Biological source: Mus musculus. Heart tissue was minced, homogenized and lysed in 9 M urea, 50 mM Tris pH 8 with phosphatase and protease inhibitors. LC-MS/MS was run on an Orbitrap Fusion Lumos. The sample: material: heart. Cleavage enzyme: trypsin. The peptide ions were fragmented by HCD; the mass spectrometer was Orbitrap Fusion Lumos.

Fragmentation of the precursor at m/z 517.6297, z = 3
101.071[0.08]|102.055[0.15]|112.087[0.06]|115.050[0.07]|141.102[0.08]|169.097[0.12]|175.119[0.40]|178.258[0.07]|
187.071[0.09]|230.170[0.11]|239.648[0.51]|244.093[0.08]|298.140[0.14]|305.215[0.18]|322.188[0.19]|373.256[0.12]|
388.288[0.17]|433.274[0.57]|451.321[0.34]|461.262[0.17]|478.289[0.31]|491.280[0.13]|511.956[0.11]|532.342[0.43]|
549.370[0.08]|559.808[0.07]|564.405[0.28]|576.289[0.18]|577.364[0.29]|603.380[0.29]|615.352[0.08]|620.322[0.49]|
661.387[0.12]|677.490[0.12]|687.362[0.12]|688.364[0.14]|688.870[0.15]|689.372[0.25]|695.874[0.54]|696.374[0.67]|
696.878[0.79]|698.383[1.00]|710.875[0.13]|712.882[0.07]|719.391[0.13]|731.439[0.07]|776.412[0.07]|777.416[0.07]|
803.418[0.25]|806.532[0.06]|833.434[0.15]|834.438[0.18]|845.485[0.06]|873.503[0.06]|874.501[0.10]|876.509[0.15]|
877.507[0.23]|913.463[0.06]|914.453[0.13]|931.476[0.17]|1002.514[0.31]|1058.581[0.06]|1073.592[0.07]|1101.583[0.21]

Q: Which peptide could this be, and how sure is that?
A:
* (tmtpro)-QVAQNLDRFR [99%]

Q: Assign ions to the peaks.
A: 433.27 b1, 239.65 y3++, 532.34 b2, 175.12 y1, 1002.51 y8-NH3, 478.29 y3, 603.38 b3, 689.37 y5-NH3, 803.42 y6-NH3, 1101.58 y9-NH3, 322.19 y2, 305.22 tag ion, 576.29 y4-NH3, 461.26 y3-NH3, 931.48 y7-NH3, 511.96 p-NH3+++, 101.07 imm Q, 615.35 b8++, 1073.59 b7, 731.44 b4, 559.81 y9++, 112.09 imm R-NH3, 845.49 b5